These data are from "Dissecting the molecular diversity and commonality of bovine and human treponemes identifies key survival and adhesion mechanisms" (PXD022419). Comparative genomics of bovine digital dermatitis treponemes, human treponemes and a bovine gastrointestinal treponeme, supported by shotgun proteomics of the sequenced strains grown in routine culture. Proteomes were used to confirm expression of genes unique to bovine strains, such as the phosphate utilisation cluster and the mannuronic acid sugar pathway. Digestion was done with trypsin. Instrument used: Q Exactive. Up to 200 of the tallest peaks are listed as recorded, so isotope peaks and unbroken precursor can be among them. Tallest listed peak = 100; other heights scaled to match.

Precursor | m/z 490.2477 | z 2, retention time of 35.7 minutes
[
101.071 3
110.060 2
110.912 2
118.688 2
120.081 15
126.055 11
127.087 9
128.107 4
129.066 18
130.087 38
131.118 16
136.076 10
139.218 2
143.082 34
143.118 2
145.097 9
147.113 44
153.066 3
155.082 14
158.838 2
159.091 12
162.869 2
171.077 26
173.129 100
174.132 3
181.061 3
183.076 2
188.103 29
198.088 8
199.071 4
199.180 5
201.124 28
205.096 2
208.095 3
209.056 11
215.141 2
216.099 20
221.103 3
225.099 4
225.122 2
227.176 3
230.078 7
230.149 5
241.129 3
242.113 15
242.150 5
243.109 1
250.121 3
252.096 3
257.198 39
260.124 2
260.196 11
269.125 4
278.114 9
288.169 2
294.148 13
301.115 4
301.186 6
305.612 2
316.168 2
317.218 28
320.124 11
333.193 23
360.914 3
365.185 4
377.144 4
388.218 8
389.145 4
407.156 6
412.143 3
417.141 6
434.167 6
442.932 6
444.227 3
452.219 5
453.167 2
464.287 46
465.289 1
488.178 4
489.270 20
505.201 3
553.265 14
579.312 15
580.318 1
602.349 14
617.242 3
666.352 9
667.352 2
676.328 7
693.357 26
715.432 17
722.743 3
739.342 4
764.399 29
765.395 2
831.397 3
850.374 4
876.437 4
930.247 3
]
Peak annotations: 147.11: y1 +K, 260.20: y2 +L, 317.22: y3 +G, 464.29: y4 +F, 579.31: y5 +D, 693.36: y6 +N, 764.40: y7 +A, 216.10: b2 +NT, 130.09: y1-NH3, 676.33: y6-NH3, 198.09: b2-H2O, 199.07: b2-NH3, 269.13: b3-H2O, 188.10: a2, 301.12: internal AND, 320.12: internal DFG, 377.14: internal NDF, 434.17: internal NDFG, 120.08: immonium F, 465.29: y4 13C, 580.32: y5 13C
Leading candidate: NTANDFGLK
Match confidence: 0.99
PTMs: none
Elemental formula: C42H66N12O15
Calculated monoisotopic mass: 978.4771 Da
Precursor error: +3.9 ppm
Matched intensity: 35%
Bonds covered: 7 of 8
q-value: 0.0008
Measured neutral mass: 978.481 Da
Order taken from the database: N1-T2
Probably mixed in: SIILTSAM[Oxidation]K, charge 2, m/z 490.28; its peaks: 201.12: b2, 294.15: y2, 365.19: y3, 452.22: y4, 553.27: y5, 666.35: y6